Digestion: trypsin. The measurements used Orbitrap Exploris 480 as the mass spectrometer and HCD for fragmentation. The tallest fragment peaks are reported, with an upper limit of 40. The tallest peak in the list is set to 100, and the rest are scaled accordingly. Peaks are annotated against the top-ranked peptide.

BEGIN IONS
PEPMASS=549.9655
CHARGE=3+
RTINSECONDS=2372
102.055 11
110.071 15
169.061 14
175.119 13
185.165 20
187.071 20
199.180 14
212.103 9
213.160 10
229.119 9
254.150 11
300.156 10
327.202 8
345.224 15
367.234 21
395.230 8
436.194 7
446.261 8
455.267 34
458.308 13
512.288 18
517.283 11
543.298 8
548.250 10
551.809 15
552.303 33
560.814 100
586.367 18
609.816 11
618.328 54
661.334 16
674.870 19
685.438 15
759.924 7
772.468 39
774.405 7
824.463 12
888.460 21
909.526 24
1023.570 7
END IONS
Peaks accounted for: y(1) 175.119, y(3) 345.224, y(4) 458.308, y(5) 586.367, y(6) 685.438, y(7) 772.468, y(8) 909.526, y(8)(2+) 455.267, y(9) 1023.570, y(9)(2+) 512.288, y(10)(2+) 560.814, y(11)(2+) 618.328, y(12)(2+) 674.870, y(14)(2+) 759.924, b(2) 187.071, b(3) 300.156, y(8)-18(2+) 446.261, y(10)-18(2+) 551.809, y(10)-17(2+) 552.303, y(11)-17(2+) 609.816, b(2)-18 169.061, b(4)-18 395.230, a(1) 102.055, int(PN) 212.103, int(ID) 229.119, int(PNHS) 436.194, imm(H) 110.071
Assignment: EGLIDPNHSVQIGIR
Confidence: 99%
Modifications: none; Monoisotopic mass: 1646.8740 Da; Mass error: +0.4 ppm; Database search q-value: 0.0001; Neutral mass: 1646.875 Da; Order not shown by the fragments: G13-I14